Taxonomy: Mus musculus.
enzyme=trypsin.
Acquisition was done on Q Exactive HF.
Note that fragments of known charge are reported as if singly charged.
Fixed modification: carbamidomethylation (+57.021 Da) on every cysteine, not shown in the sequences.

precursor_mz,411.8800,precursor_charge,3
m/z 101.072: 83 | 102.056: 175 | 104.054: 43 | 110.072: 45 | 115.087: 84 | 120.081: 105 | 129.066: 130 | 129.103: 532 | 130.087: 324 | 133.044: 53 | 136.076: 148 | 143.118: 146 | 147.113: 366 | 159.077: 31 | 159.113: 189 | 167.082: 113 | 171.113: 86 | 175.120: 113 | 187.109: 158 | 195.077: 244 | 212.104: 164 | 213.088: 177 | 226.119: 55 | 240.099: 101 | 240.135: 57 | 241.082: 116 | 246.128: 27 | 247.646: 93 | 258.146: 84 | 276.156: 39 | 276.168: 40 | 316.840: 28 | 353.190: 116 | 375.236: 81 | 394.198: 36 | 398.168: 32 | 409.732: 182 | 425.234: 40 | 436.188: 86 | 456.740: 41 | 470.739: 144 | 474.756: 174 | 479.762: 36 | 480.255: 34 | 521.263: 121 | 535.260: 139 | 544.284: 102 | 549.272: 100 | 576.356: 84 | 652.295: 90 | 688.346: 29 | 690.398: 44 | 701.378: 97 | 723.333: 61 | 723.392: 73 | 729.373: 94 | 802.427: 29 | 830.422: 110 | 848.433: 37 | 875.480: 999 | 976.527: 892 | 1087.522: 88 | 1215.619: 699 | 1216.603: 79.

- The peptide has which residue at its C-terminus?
  K (lysine).

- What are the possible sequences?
  QETGLRLCEK
Match probability: 99%

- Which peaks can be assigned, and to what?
  a1: 101.072
imm(E): 102.056
y1-18: 129.103
y1-17: 130.087
imm(C(cam)): 133.044
int GL-28: 143.118
y1: 147.113
int TG: 159.077
int GL: 171.113
b2-18: 240.099
b2-17: 241.082
y2-18: 258.146
y2: 276.156
y5(2+): 353.190
b4-18: 398.168
y6(2+): 409.732
y3: 436.188
b8-18(2+): 470.739
y8-18(2+): 479.762
y8-17(2+): 480.255
b9-18(2+): 535.260
y9-18(2+): 544.284
y4: 549.272
y5-17: 688.346
y7: 875.480
y8: 976.527
b9: 1087.522

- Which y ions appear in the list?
  y1, y2, y3, y4, y5, y6, y7 and y8.

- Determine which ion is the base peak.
  Ion y7 is the peak at m/z 875.480: the last 7 residues (GLRLCEK), charge 1+.

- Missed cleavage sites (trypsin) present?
  Missed cleavage count: 1; located after R6.

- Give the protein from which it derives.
  Actin-related protein 2/3 complex subunit 3 (Arpc3, Q9JM76), residues 138 to 147.